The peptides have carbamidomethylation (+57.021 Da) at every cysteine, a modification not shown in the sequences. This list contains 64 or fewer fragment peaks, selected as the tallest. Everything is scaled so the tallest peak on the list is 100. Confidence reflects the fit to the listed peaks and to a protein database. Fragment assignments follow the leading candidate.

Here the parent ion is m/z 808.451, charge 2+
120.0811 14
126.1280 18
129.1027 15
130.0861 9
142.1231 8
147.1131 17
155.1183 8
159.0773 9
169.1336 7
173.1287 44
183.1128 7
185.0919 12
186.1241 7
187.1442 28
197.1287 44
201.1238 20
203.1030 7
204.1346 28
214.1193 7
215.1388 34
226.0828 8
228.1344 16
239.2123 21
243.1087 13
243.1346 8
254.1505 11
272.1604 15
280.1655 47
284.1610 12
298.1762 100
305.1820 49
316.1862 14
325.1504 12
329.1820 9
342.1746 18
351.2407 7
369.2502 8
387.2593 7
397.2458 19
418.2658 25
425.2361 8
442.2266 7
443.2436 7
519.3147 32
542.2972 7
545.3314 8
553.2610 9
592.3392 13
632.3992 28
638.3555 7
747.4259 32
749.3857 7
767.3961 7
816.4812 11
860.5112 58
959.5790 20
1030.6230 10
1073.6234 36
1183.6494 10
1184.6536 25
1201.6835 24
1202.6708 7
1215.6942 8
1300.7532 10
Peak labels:
m/z 129.1027: y1-H2O
m/z 130.0861: y1-NH3
m/z 147.1131: y1
m/z 159.0773: b2
m/z 254.1505: b3-H2O
m/z 272.1604: b3
m/z 545.3314: y5
m/z 816.4812: y8
m/z 1030.6230: y10
m/z 1184.6536: b12
m/z 1215.6942: y12
Shortlist:
1. SALEGQTLASLLEGVK | good, 85%
2. something else | speculative, 15%
Calculated mass: 1614.8829 Da
Protein: ATP synthase-coupling factor 6, mitochondrial (atp-4, O16517)
Residues: 88-103
Neutral mass: 1614.887 Da
Order not shown by the fragments: S1-A2, G5-Q6, T7-L8, A9-L11, E13-V15

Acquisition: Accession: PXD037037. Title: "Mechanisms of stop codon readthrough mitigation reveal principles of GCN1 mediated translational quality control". The study's record names Caenorhabditis elegans and Homo sapiens. Enzymatic digestion was performed using trypsin. Instrument used: Q Exactive HF. Fragmentation used: HCD.